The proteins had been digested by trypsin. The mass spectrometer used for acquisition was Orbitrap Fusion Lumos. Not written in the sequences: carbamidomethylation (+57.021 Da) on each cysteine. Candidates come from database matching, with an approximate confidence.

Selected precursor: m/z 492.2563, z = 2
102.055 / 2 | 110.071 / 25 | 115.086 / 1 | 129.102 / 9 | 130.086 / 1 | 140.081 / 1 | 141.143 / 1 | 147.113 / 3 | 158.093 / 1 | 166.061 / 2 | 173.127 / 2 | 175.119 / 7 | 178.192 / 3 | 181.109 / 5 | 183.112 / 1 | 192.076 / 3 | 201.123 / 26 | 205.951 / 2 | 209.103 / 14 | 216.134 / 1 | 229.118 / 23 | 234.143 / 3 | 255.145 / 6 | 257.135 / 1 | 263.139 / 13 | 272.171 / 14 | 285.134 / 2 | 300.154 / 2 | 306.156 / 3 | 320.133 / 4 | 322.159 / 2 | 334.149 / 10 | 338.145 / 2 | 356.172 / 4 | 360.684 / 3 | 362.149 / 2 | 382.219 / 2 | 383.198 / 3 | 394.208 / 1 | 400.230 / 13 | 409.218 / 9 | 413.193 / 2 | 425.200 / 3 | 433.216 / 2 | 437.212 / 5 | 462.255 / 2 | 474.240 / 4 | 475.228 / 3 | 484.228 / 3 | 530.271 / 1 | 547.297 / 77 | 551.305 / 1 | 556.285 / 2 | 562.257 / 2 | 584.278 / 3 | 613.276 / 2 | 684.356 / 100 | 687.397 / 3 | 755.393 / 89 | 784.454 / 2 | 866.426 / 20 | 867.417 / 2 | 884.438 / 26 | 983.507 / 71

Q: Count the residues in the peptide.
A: 8 residues long.

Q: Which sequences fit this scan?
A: {"VEAHFQPR": 0.99}

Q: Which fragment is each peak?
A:
175.119,y1
272.171,y2
400.230,y3
547.297,y4
684.356,y5
755.393,y6
884.438,y7
229.118,b2
300.154,b3
437.212,b4
584.278,b5
158.093,y1-17
255.145,y2-17
382.219,y3-18
530.271,y4-17
866.426,y7-18
867.417,y7-17
201.123,a2
409.218,a4
556.285,a5
983.507,precursor
181.109,AH-28 internal
209.103,AH internal
285.134,HF internal
320.133,EAH-18 internal
338.145,EAH internal
356.172,AHF internal
413.193,HFQ internal
484.228,AHFQ internal
102.055,Imm-E
110.071,Imm-H

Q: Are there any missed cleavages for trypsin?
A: The peptide contains none.

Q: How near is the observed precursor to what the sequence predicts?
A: By calculation the m/z is 492.2565, which means an error of -0.4 ppm.

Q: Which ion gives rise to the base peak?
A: The peak at m/z 684.356 is y5: the last 5 residues (HFQPR), charge 1+.